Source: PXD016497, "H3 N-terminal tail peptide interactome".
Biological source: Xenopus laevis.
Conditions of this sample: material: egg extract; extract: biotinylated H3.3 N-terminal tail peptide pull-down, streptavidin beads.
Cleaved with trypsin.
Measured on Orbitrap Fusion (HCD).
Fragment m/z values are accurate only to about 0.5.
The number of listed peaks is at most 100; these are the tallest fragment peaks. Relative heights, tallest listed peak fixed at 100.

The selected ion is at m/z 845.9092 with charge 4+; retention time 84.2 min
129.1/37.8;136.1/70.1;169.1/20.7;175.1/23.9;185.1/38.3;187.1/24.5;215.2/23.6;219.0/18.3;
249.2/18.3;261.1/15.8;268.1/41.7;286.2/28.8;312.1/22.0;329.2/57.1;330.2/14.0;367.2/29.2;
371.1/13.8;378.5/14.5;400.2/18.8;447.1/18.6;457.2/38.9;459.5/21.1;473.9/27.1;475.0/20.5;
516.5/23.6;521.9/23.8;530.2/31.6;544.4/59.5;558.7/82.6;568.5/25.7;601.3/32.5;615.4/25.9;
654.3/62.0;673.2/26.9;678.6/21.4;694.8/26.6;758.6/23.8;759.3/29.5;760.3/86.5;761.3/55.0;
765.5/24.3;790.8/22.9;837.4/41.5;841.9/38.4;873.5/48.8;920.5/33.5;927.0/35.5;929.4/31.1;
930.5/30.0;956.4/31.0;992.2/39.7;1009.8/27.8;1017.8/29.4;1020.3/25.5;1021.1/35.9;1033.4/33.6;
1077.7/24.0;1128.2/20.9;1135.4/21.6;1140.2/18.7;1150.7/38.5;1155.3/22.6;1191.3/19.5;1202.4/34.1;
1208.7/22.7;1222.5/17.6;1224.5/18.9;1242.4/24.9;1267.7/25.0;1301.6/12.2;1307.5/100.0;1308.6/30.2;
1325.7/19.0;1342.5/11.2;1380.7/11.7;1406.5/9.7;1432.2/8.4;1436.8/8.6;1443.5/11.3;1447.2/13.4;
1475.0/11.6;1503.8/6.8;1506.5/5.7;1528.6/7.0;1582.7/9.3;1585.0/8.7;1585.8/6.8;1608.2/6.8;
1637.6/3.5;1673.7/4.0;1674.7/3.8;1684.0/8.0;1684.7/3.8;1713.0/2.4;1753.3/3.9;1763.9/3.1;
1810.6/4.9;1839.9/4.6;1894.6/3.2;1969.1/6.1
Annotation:
y8 760.3
imm(Y) 136.1
y6 544.4
y3 329.2
y8 isotope 761.3
y9 873.5
y5 457.2
a2 185.1
y7 673.2
y1 175.1
y3-NH3 312.1
y12 1224.5
y4 400.2
b15 1582.7
y30++ 1585.0
b16 1684.0
Peptide matches:
* VLHTLLASGEDALDFTQESETSYISESGAPGR: 0.90
Modified residues: none | Chemical formula: C145H226N38O55 | Calculated monoisotopic mass: 3379.6056 Da | Error: +0.6 ppm | Intensity explained: 24% | Source protein: Nuclear pore complex protein Nup93 (nup93, Q7ZX96) | Stretches of unproven order: V1-L2, H3-F15, Q17-E20, T21-Y23, P30-G31